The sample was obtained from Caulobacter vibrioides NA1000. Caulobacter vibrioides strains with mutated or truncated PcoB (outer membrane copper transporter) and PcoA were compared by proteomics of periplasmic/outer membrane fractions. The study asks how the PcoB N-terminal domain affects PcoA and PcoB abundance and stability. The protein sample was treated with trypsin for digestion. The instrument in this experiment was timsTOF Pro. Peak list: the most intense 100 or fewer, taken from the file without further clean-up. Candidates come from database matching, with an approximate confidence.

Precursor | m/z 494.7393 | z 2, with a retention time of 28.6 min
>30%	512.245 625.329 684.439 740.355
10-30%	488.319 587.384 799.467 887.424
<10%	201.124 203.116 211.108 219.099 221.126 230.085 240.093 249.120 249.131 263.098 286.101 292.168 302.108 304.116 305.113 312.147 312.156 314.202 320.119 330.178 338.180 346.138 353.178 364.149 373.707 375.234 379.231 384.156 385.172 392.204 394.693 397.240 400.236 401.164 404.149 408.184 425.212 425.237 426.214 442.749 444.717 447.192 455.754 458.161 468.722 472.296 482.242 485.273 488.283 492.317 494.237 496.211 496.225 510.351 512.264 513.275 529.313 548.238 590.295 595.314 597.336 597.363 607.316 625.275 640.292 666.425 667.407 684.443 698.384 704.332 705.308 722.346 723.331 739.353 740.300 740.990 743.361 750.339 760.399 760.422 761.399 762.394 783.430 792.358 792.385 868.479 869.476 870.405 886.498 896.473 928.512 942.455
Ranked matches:
- TFDLSSYR (confidence 99%)
Chemical formula: C44H65N11O15; Calculated mass: 987.4662 Da; Precursor mass error: -2.1 ppm; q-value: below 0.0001; From protein: ATP synthase gamma chain (atpG, B8H5I1); Residues: 139-146; Protein's organism: Caulobacter vibrioides; Neutral mass: 987.464 Da; Residues the ladder does not order: Y7-R8
Labelled peaks:
| m/z | ion |
|---|---|
| 201.124 | internal LS |
| 221.126 | a(2) |
| 249.120 | b(2) |
| 338.180 | y(2) |
| 346.138 | b(3)-H2O |
| 364.149 | b(3) |
| 408.184 | y(3)-NH3 |
| 425.212 | y(3) |
| 426.214 | y(3) iso1 |
| 494.237 | y(4)-H2O |
| 512.245 | y(4) |
| 607.316 | y(5)-H2O |
| 625.329 | y(5) |
| 722.346 | y(6)-H2O |
| 723.331 | y(6)-NH3 |
| 740.355 | y(6) |
| 887.424 | y(7) |